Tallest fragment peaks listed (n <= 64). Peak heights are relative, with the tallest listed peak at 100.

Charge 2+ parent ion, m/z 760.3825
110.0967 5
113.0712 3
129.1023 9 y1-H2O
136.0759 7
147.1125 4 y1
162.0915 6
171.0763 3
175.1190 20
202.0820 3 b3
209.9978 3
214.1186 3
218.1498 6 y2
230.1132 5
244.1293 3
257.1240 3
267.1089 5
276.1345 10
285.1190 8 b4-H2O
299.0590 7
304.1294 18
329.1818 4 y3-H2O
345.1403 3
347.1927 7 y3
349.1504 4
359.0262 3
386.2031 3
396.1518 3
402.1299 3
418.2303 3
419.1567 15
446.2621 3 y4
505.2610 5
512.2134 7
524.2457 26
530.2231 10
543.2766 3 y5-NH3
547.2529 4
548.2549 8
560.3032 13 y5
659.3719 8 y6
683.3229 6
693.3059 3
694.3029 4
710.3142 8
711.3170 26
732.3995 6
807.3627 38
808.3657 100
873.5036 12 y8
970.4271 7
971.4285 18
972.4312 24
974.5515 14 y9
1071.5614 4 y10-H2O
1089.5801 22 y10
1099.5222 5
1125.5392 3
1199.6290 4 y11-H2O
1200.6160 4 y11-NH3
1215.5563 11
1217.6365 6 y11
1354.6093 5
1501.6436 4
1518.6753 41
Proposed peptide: GGSTQDTITVNVEAK 99%
Modifications: none
Elemental formula: C62H106N18O26
Calculated monoisotopic mass: 1518.7526 Da
Mass error: -1.4 ppm
Share of listed intensity explained: 21%
Bond coverage: 11 of 14
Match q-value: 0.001
Protein match: Uncharacterized protein (NVIE_016740, A0A060HS03)
Observed mass: 1518.750 Da

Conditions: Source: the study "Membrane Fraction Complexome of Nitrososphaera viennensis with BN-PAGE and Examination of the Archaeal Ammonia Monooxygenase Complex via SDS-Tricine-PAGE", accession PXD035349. The sample under study is from Nitrososphaera viennensis EN76. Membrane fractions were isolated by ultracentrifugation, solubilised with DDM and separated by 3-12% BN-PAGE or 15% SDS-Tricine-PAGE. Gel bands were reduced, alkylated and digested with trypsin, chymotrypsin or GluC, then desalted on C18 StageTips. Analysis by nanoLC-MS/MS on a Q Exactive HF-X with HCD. Experimental condition: strain: EN76; material: membrane fraction; medium: freshwater medium with ammonium chloride and pyruvate; setting: continuous bioreactor culture; extract: n-dodecyl-beta-D-maltoside solubilised membrane proteins, gel bands. The digesting enzyme was trypsin. The peak lists were processed by MaxQuant, which moves fragments of known charge to their 1+ m/z.